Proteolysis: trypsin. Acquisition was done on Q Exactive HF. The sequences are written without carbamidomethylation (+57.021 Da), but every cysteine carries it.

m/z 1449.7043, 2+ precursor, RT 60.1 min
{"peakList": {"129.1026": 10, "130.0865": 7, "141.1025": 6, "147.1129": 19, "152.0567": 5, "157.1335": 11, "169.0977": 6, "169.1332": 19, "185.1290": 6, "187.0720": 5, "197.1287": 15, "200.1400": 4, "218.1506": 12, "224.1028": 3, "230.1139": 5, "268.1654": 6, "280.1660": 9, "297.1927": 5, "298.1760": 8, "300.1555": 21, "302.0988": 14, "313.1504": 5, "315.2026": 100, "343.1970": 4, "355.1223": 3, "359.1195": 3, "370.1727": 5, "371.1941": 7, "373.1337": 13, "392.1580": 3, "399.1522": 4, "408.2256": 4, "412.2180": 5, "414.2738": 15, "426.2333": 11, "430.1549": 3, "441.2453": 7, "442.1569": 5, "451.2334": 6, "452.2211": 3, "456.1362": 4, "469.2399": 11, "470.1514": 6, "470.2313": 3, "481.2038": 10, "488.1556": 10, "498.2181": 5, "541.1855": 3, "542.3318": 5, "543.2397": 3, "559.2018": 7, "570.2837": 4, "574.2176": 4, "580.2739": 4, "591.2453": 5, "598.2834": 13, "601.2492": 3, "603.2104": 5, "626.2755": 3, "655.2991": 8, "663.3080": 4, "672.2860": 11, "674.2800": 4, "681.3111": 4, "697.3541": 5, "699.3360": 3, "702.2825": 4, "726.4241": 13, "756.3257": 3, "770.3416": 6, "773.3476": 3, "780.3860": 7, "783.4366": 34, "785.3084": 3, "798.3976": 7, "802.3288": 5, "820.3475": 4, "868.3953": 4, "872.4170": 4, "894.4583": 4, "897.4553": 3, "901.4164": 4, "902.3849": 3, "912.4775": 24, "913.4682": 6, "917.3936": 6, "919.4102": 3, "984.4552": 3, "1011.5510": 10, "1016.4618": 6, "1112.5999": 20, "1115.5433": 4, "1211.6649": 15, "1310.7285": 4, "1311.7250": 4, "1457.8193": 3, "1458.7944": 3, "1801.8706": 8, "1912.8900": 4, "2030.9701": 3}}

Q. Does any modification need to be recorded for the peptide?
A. Modified: yes (deamidation on N5).

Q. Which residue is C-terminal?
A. The residue is lysine (K).

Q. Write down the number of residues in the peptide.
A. Residue count: 30.

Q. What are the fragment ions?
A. y1-H2O (129.1026), y1-NH3 (130.0865), internal PA-CO (141.1025), y1 (147.1129), a2 (157.1335), internal PA (169.0977), internal PV-CO (169.1332), b2 (185.1290), internal DA (187.0720), internal PV (197.1287), y2-H2O (200.1400), y2 (218.1506), internal TQ (230.1139), internal AVP (268.1654), y3-H2O (297.1927), y3-NH3 (298.1760), b3 (300.1555), internal DAN(+0.98) (302.0988), internal PSGA (313.1504), y3 (315.2026), a4 (343.1970), internal DAN(+0.98)G (359.1195), b4 (371.1941), internal AN(+0.98)GE (373.1337), internal N(+0.98)GEP (399.1522), internal PSGAV (412.2180), y4 (414.2738), internal PVTQ (426.2333), y6 (542.3318), b6 (543.2397), b7 (672.2860), y8 (726.4241), y9 (783.4366), b9 (868.3953), y10-H2O (894.4583), y10 (912.4775), y11 (1011.5510), y12 (1112.5999), y13 (1211.6649), y14 (1310.7285), y14 iso1 (1311.7250), y15 (1457.8193), y19 (1801.8706)

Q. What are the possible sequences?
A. AIDAN(+0.98)GEPVTQGGDDFVVTVEGPSGAVPAK (0.95)

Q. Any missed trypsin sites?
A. Zero.

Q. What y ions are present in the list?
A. y1, y2, y3, y4, y6, y8, y9, y10, y11, y12, y13, y14, y15 and y19.

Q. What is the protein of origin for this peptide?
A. Calponin-homology (CH) domain-containing protein (PROFUN_04164, A0A2P6NVT1, Planoprotostelium fungivorum), residues 789 to 818.